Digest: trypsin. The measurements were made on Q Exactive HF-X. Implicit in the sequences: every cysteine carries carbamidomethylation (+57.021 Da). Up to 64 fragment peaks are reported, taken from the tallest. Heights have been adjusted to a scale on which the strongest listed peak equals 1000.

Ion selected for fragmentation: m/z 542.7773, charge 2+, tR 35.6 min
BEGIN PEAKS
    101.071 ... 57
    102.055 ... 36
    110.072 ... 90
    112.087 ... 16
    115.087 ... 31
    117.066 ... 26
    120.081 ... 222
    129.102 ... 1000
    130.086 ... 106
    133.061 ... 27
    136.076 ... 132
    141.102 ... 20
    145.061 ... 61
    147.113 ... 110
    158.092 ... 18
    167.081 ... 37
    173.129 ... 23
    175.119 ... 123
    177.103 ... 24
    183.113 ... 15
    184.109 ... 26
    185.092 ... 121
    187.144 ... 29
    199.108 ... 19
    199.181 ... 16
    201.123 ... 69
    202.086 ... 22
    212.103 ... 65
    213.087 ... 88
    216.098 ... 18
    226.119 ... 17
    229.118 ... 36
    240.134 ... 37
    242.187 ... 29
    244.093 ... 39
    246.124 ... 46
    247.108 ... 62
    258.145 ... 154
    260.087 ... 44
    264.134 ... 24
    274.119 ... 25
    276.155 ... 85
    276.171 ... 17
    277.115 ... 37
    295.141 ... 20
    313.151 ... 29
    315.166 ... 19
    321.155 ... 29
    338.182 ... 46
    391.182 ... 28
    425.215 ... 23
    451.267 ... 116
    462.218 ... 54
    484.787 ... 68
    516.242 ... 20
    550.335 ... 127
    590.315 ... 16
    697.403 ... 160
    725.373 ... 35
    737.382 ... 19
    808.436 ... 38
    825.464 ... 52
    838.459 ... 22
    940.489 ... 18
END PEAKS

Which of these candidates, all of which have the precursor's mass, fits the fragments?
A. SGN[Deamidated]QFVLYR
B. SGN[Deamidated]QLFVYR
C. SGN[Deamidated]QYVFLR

Best fit: A
How many b and y ions does each candidate match? 9 for A, 7 for B and 6 for C.

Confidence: 99%
Interpreted peaks:
ion	m/z
imm Q	101.071
imm R-NH3	112.087
a2	117.066
imm F	120.081
imm Y	136.076
b2	145.061
y1-NH3	158.092
y1	175.119
b3	260.087
y2-NH3	321.155
y2	338.182
y3	451.267
y4	550.335
y5	697.403
y6-NH3	808.436
y6	825.464
y7	940.489